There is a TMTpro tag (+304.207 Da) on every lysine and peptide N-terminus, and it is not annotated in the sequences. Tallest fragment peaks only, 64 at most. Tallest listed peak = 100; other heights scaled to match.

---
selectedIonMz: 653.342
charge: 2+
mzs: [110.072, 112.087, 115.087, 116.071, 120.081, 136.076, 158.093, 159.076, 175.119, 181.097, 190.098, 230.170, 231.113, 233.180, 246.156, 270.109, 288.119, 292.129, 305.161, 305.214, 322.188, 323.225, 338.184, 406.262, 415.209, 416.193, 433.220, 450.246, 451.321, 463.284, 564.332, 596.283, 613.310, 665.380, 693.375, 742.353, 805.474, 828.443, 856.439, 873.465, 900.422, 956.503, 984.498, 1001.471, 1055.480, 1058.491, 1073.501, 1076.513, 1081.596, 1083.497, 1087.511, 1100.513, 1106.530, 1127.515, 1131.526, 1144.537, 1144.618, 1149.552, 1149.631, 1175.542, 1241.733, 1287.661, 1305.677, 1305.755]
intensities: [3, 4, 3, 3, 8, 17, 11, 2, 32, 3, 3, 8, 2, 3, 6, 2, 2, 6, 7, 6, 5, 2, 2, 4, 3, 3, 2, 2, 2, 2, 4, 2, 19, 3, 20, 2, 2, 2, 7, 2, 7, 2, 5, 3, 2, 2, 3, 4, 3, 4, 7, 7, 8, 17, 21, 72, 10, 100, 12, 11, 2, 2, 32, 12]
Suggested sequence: TGTEYQFR (99%)
Mods: only the fixed ones; Chemical formula: C52[13C]7H89N13[15N]2O18; Bonds covered: 7 of 7; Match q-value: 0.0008; Order not fixed by the main ion series: none
Fragment ions:
ion	m/z
y_1	175.119
precursor	1305.677
b_4	693.375
y_4	613.310
immonium Y	136.076
y_1-NH3	158.093
immonium F	120.081
b_5	856.439
y_7	900.422
y_2-NH3	305.161
intact tag	305.214
y_2	322.188
b_6	984.498
b_3	564.332
immonium R-NH3	112.087
b_1	406.262
a_4	665.380
y_5	742.353
y_3-NH3	433.220
y_4-NH3	596.283
a_5	828.443
y_3	450.246
internal GTE	288.119
internal GTE-H2O	270.109
b_2	463.284
a_6	956.503

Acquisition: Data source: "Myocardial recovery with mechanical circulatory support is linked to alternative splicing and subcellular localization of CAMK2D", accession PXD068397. Organism of origin: Homo sapiens. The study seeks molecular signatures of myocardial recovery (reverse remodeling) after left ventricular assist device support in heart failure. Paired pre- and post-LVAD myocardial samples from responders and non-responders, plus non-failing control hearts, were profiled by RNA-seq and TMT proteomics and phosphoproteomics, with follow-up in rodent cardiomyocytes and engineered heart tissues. Protease used: trypsin. Mass spectrometer: Q Exactive HF-X. These are deconvoluted peaks, so an ion of higher charge, the precursor included, can appear at its 1+ m/z.